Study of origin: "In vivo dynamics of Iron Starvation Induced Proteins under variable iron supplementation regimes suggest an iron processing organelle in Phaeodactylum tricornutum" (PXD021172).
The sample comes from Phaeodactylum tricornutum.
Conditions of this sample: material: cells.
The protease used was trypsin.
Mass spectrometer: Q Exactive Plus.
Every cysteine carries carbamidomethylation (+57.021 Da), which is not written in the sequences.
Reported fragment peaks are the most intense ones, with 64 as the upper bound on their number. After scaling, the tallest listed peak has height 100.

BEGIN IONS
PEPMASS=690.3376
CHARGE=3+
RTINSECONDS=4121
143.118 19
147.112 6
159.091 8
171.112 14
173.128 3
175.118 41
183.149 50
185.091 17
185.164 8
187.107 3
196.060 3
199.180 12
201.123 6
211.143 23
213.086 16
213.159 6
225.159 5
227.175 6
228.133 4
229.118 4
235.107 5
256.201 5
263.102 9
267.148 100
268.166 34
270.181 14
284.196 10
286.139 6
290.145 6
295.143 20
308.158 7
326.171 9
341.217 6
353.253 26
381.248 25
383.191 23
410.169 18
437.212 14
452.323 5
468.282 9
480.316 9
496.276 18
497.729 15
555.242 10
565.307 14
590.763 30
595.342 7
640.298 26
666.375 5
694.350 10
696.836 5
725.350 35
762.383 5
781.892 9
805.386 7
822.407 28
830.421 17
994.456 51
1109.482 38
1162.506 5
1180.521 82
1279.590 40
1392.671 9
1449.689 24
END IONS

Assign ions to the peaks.
175.12,y1
290.15,y2
437.21,y3
565.31,y4
694.35,y5
822.41,y6
994.46,y8
497.73,y8^2+
1109.48,y9
555.24,y9^2+
1180.52,y10
590.76,y10^2+
1279.59,y11
640.30,y11^2+
1392.67,y12
696.84,y12^2+
1449.69,y13
725.35,y13^2+
781.89,y14^2+
830.42,y15^2+
295.14,b2
410.17,b3
805.39,y6-NH3
1162.51,y10-H2O
267.15,a2
143.12,LG-CO internal
171.11,LG internal
183.15,PL-CO internal
185.09,DP-CO internal
185.16,LV-CO internal
211.14,PL internal
213.09,DP internal
213.16,LV internal
235.11,FD-CO internal
263.10,FD internal
268.17,PLG internal
270.18,GLV internal
284.20,LGL internal
286.14,VAD internal
326.17,DPL internal
341.22,GLVA internal
381.25,PLGL internal
383.19,DPLG internal
480.32,PLGLV internal

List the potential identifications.
FFDPLGLVADGDQEKFDR
Conf.: firm, 99%

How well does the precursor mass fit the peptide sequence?
Since the calculated m/z is 690.3373, the error works out to +0.4 ppm.

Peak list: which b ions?
b2 and b3.

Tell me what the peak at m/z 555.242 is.
The peak at m/z 555.242 is the ion y9^2+, which here means the last 9 residues (DGDQEKFDR), charge 2+.